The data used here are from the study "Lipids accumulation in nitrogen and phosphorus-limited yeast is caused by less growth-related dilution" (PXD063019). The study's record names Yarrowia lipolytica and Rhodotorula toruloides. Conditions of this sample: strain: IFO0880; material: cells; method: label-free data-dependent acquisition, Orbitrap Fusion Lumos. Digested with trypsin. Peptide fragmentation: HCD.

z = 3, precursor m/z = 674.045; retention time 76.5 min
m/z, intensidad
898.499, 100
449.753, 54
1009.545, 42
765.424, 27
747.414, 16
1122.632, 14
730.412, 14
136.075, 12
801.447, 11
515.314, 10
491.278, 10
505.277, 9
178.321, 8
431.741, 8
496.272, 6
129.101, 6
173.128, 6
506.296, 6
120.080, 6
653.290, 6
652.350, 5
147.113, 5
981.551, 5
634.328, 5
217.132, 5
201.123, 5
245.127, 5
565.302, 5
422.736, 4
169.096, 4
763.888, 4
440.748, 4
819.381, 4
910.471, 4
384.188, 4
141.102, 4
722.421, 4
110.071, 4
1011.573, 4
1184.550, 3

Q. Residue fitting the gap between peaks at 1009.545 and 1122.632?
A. The gap equals 113.087 and corresponds to leucine or isoleucine (L/I), which has a residue mass of 113.084.

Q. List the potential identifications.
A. VSQHLSLPFLPATNPSLAK (very strong)

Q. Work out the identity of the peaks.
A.
110.07 H immonium
120.08 F immonium
129.10 y1-H2O
147.11 y1
169.10 b2-H2O
201.12 y2-NH3
217.13 PF-CO internal
245.13 PF internal
384.19 PATN internal
422.74 b8-H2O 2+
431.74 b8 2+
440.75 y9-H2O 2+
449.75 y9 2+
496.27 b9-H2O 2+
505.28 b9 2+
506.30 y10 2+
515.31 y5
565.30 b5
634.33 b6-H2O
730.41 y7
747.41 b7-H2O
765.42 b7
801.45 y8
898.50 y9
981.55 a9
1009.55 b9
1011.57 y10
1122.63 b10

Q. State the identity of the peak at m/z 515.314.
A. m/z: 515.314 | Ion: y5 | Description: the last 5 residues (PSLAK), charge 1+

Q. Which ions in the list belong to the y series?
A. y1, y5, y7, y8, y9 and y10.